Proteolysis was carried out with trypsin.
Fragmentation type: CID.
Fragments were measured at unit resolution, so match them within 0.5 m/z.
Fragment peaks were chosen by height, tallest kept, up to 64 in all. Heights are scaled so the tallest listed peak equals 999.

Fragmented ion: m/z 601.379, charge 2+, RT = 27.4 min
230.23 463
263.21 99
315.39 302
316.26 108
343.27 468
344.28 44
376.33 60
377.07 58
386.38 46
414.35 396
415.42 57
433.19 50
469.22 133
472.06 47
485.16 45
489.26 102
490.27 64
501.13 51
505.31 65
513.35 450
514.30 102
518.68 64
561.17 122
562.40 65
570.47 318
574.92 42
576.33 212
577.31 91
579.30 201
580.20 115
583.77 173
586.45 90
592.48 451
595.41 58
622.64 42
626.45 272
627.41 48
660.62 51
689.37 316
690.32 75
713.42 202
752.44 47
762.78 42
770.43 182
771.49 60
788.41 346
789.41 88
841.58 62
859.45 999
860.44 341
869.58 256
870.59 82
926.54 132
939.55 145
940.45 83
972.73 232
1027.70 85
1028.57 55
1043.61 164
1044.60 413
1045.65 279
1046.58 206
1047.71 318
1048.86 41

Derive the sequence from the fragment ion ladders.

Since the precursor at m/z 601.379 has charge 2+, its neutral mass is 1200.743 Da.

Start at 19.018 (water plus a proton) and follow the y series from the C-terminus:
y? 489.26: +470.24 = possibly K(+229.16) + L/I (order not shown)
y? 576.33: +87.07 = S
y? 689.37: +113.04 = L/I
y? 788.41: +99.04 = V
y? 859.45: +71.04 = A
Final y -> MH+: 342.30 = L/I with the terminal +229.16

b ladder from the N-terminus, baseline proton = 1.007:
b1 343.27: +342.26 = L/I with the terminal +229.16
b2 414.35: +71.08 = A
b3 513.35: +99.00 = V
b4 626.45: +113.10 = L/I
b5 713.42: +86.97 = S
b? 869.58: +156.16 = possibly R, or G + V (order not shown)
b? 926.54: +56.96 = G
b? 1027.70: +101.16 = T
How far from the last b ion to MH+ minus water? 156.04 = R

Sequence with mass gaps: (tmt)-LAVLS[156.16]GTR. Each L may be isoleucine.

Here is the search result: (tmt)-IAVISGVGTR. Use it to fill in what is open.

Gap 156.16 -> GV (156.090)
The whole peptide comes to 1200.739 Da, against 1200.743 measured.

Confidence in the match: high, 99%
Ions assigned:
| m/z | ion |
|---|---|
| 315.39 | a1 |
| 343.27 | b1 |
| 386.38 | a2 |
| 414.35 | b2 |
| 415.42 | b2 M+1 |
| 489.26 | y5 |
| 513.35 | b3 |
| 514.30 | b3 M+1 |
| 576.33 | y6 |
| 577.31 | y6 M+1 |
| 592.48 | p-H2O 2+ |
| 626.45 | b4 |
| 627.41 | b4 M+1 |
| 689.37 | y7 |
| 690.32 | y7 M+1 |
| 713.42 | b5 |
| 752.44 | b6-H2O |
| 770.43 | b6 or y8-H2O |
| 788.41 | y8 |
| 789.41 | y8 M+1 |
| 859.45 | y9 |
| 860.44 | y9 M+1 |
| 869.58 | b7 |
| 870.59 | b7 M+1 |
| 926.54 | b8 |
| 1027.70 | b9 |
| 1028.57 | b9 M+1 |